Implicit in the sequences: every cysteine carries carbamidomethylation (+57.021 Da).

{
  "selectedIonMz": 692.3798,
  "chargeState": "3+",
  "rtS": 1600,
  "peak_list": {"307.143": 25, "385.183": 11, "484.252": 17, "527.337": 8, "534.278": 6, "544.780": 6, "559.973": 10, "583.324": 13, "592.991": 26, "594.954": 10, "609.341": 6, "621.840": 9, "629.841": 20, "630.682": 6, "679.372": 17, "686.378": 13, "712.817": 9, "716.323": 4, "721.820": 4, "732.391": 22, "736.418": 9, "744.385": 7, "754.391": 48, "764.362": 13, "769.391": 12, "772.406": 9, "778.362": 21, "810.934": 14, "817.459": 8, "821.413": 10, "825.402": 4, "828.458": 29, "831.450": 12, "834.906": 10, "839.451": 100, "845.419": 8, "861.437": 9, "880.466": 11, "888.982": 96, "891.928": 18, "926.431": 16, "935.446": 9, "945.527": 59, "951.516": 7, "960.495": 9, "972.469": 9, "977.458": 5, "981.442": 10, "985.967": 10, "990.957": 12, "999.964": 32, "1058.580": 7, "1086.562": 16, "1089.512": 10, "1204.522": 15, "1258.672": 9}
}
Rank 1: GQIVGIHQRPGDLGLNICK
Posterior probability: 0.99
Modified residues: only the fixed ones | Chemical formula: C89H151N29O26S | Precursor error: +3.4 ppm | Backbone bonds with an ion: 12 of 18
Fragment ions:
307.143: y2
534.278: y4
817.459: y7
1086.562: y10
621.840: y11++
754.391: y13++
810.934: y14++
839.451: y15++
888.982: y16++
592.991: y16+++
945.527: y17++
630.682: y17+++
1258.672: b12
629.841: b12++
686.378: b13++
828.458: b16++
972.469: y9-NH3
880.466: y16-NH3++

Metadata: Source organism: Arabidopsis thaliana. Sample details: material: rosette leaf, StrepTactin affinity eluate. Enzyme used for proteolysis: trypsin. Analysis was carried out on Q Exactive.